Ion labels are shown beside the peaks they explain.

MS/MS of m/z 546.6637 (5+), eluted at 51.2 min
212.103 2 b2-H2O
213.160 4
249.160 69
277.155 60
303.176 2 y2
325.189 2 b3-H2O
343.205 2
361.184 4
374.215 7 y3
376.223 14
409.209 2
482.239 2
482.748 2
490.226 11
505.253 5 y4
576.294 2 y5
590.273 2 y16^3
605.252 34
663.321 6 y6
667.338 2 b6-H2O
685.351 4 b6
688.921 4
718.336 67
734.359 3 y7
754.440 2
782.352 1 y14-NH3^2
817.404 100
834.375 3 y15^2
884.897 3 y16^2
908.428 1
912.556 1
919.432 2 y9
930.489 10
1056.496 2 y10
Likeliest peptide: QTIINDYITSQQMHHNAASAMAQR
How sure: 0.90
PTMs: none | Formula: C113H181N37O38S2 | Share of listed intensity explained: 11% | Bond coverage: 11 of 23 | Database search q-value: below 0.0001 | Protein match: Nuclear receptor corepressor 2 (Ncor2, Q9WU42) | Order not fixed by the main ion series: Q1-D6, Y7-I8, S10-H14, N16-A17, Q23-R24

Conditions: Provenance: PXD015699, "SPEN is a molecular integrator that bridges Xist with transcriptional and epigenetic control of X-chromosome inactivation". This one is from Mus musculus. Conditions of this sample: material: nuclear extract; extract: GFP-trap immunoprecipitate. The protein sample was treated with trypsin for digestion. Fragmentation was carried out by HCD, with Q Exactive HF-X as the instrument.